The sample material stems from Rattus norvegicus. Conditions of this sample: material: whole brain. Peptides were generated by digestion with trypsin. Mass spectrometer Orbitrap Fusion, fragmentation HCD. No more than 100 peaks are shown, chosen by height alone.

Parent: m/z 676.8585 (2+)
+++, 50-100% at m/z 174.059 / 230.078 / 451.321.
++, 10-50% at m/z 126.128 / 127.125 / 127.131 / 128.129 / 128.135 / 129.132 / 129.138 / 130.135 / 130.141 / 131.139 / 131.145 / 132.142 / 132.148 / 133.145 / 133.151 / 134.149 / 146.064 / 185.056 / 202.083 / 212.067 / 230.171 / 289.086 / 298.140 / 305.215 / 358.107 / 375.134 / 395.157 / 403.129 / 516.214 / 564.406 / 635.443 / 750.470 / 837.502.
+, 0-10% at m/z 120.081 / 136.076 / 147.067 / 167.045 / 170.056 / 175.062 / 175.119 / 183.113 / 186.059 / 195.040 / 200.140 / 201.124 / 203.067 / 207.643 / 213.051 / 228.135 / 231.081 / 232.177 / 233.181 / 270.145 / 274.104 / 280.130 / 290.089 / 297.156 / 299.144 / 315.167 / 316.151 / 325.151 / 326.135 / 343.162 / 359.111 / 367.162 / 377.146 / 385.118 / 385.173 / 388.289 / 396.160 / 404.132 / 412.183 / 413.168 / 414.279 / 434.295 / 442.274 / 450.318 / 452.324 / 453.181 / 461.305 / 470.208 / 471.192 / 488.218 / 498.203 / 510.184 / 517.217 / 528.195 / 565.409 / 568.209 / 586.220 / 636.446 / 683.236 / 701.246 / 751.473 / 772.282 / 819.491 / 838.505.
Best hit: [Acetyl]-MDNLSDALK[TMTpro]
Match probability: 99%
Mods: acetylation on the N-terminus and a TMTpro tag on K9 | Chemical formula: C51[13C]7H98N12[15N]2O20S | Share of listed intensity explained: 86% | Bond coverage: 8 of 8 | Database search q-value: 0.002 | From protein: Rap1 GTPase-GDP dissociation stimulator 1 (Rap1gds1, A0A0G2K1D2) | Observed mass: 1351.702 Da
Peak assignments: 451.321 -> y1 | 230.078 -> internal-DN | 174.059 -> b1 | 146.064 -> a1 | 564.406 -> y2 | 133.145 -> reporter | 403.129 -> b3 | 289.086 -> b2 | 129.132 -> reporter | 130.135 -> reporter | 127.125 -> reporter | 132.142 -> reporter | 128.135 -> reporter | 127.131 -> reporter | 132.148 -> reporter | 130.141 -> reporter | 131.139 -> reporter | 126.128 -> reporter | 134.149 -> reporter | 131.145 -> reporter | 185.056 -> internal-SD-H2O | 133.151 -> reporter | 202.083 -> internal-DN-CO | 129.138 -> reporter | 128.129 -> reporter | 635.443 -> y3 | 298.140 -> internal-LSD-H2O | 837.502 -> y5 | 516.214 -> b4 | 375.134 -> a3 | 750.470 -> y4 | 305.215 -> cleaved tag | 452.324 -> y1 isotope | 200.140 -> internal-NL-CO | 565.409 -> y2 isotope | 343.162 -> internal-DNL | 838.505 -> y5 isotope | 231.081 -> internal-DN isotope | 228.135 -> internal-NL | 488.218 -> a4 | 404.132 -> b3 isotope | 636.446 -> y3 isotope | 274.104 -> internal-SDA | 203.067 -> internal-SD | 385.118 -> b3-H2O | 175.062 -> b1 isotope | 517.217 -> b4 isotope | 315.167 -> internal-NLS | 586.220 -> b5-NH3 | 183.113 -> internal-LS-H2O | 819.491 -> y5-H2O | 701.246 -> b6-NH3 | 290.089 -> b2 isotope | 751.473 -> y4 isotope | 201.124 -> internal-LS | 316.151 -> internal-LSD | 498.203 -> b4-H2O | 299.144 -> internal-LSD-H2O isotope | 186.059 -> internal-SD-H2O isotope | 147.067 -> a1 isotope | 772.282 -> b7-NH3 | 434.295 -> y1-NH3 | 297.156 -> internal-NLS-H2O